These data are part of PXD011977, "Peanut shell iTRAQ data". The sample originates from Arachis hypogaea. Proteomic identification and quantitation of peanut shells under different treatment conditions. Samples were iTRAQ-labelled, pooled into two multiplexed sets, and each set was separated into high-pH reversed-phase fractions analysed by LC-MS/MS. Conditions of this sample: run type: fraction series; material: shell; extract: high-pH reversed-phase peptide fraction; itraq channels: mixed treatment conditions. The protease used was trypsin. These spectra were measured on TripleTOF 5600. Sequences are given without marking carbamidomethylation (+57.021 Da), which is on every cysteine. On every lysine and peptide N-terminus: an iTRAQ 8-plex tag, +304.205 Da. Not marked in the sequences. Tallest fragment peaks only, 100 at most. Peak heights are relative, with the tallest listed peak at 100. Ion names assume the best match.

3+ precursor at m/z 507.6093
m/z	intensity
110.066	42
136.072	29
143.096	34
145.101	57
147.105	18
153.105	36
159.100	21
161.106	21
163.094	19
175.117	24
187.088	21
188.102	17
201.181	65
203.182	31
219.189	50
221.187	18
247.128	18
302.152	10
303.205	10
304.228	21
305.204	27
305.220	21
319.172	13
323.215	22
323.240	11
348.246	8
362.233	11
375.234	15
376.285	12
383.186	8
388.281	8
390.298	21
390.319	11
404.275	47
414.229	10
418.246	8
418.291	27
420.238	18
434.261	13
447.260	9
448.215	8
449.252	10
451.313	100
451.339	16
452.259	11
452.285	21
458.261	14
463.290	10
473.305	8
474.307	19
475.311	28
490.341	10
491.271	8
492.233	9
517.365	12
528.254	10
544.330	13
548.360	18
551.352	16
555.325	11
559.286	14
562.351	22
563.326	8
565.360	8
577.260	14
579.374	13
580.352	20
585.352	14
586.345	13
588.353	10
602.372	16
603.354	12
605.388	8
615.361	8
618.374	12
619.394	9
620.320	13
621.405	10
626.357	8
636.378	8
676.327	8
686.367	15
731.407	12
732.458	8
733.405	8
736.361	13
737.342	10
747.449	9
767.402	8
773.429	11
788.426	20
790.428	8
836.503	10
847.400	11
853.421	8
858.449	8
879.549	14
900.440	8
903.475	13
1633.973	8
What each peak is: 175.117 y1 +R; 375.234 y3 +LS; 474.307 y4 +V; 602.372 y5 +Q; 731.407 y6 +E; 788.426 y7 +G; 559.286 y11++; 404.275 b1 +V; 475.311 b2 +A; 562.351 b3 +S; 733.405 b5 +GN; 790.428 b6 +G; 544.330 b3-H2O; 376.285 a1
Shortlist:
  VASGNGEQVLSR | 90%
PTMs: only the fixed ones
Calculated monoisotopic mass: 1519.8261 Da
Precursor mass error: -13.2 ppm
Share of listed intensity explained: 15%
Backbone bonds with an ion: 9 of 11
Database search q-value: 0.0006
Neutral mass: 1519.806 Da